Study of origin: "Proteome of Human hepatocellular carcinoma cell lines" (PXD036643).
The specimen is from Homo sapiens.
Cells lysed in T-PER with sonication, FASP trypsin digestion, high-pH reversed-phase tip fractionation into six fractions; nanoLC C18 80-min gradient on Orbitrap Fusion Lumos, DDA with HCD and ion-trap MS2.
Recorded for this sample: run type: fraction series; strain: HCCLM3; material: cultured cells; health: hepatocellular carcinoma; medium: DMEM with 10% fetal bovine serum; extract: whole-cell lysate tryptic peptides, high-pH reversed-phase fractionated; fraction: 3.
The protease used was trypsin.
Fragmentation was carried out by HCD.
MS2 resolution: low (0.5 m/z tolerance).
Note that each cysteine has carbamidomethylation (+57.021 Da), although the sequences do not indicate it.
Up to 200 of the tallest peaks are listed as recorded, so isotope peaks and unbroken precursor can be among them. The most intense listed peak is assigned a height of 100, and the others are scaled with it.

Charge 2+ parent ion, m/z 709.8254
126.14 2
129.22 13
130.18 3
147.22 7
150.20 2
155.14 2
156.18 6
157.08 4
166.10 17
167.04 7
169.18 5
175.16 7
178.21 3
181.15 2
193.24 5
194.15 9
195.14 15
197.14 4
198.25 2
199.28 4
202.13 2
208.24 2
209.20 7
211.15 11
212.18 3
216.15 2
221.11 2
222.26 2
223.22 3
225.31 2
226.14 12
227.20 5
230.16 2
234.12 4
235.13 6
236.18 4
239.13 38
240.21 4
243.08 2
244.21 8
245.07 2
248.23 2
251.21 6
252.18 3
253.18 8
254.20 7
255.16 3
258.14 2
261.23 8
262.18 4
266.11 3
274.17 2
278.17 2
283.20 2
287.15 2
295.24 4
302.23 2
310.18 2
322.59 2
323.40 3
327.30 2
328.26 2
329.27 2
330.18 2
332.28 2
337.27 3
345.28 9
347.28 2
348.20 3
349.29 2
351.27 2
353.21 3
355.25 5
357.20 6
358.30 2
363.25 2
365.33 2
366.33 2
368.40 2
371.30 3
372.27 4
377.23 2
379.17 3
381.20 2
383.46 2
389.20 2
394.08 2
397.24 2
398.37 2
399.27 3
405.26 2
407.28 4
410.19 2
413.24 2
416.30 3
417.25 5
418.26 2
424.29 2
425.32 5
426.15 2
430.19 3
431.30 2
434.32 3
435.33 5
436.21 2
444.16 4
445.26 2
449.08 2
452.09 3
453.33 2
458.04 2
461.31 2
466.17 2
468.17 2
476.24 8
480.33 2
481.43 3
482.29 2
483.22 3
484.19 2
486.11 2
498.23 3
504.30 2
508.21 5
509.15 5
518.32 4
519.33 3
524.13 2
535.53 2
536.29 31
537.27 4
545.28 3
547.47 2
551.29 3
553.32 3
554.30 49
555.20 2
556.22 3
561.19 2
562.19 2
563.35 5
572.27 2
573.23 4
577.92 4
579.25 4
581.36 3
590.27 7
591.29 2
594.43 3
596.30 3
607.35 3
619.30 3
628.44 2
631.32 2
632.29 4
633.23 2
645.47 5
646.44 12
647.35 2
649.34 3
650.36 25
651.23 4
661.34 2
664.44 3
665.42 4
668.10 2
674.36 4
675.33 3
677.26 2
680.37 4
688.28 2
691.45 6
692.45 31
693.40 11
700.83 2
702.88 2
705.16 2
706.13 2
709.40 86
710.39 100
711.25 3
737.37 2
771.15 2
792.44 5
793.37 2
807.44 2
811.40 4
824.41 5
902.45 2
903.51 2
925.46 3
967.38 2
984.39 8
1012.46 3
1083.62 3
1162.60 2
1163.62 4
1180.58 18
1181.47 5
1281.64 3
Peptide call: HTPVCSFNSQNK
Estimated confidence: 99%
Modifications: only the fixed ones
Monoisotopic mass: 1417.6408 Da
Share of listed intensity explained: 16%
Cleavages seen: 10 of 11
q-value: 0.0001
Protein: Germinal-center associated nuclear protein (MCM3AP, O60318)
Observed mass: 1417.636 Da
Fragment assignments: 129.22 y1-18; 147.22 y1; 211.15 a2; 221.11 b2-18; 239.13 b2; 261.23 y2; 389.20 y3; 407.28 a4; 417.25 b4-18; 435.33 b4; 476.24 y4; 572.27 y5-18; 573.23 y5-17; 590.27 y5; 591.29 y5 iso1; 737.37 y6; 811.40 b7-18; 824.41 y7; 925.46 b8-18; 967.38 y8-17; 984.39 y8; 1012.46 b9-18; 1180.58 y10; 1181.47 y10 iso1; 1281.64 y11